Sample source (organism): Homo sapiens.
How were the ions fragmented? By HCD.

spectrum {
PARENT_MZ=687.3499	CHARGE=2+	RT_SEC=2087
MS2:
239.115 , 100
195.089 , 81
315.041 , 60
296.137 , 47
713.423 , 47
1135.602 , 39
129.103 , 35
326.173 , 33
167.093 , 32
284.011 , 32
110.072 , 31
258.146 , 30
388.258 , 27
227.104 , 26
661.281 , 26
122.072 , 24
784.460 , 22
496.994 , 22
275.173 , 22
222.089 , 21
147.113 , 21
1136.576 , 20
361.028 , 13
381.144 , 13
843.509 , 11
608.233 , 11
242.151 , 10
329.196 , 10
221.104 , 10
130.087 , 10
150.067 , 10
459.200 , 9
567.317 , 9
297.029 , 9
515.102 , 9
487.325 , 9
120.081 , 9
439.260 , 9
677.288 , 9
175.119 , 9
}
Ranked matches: {"THGYMAPEVLQK": "firm"}
Modifications: none
Theoretical neutral mass: 1372.6809 Da
Cleavages seen: 9 of 11
Order not shown by the fragments: T1-H2, P7-E8
Fragment ions:
m/z 110.07: imm H
m/z 129.10: y1-H2O
m/z 130.09: y1-NH3
m/z 147.11: y1
m/z 167.09: int(HG-CO)
m/z 195.09: int(HG)
m/z 221.10: b2-H2O
m/z 227.10: int(PE)
m/z 239.12: b2
m/z 242.15: int(LQ)
m/z 258.15: y2-NH3
m/z 275.17: y2
m/z 296.14: b3
m/z 326.17: int(PEV)
m/z 388.26: y3
m/z 439.26: int(PEVL)
m/z 459.20: b4
m/z 487.33: y4
m/z 567.32: int(PEVLQ)
m/z 661.28: b6
m/z 713.42: y6
m/z 784.46: y7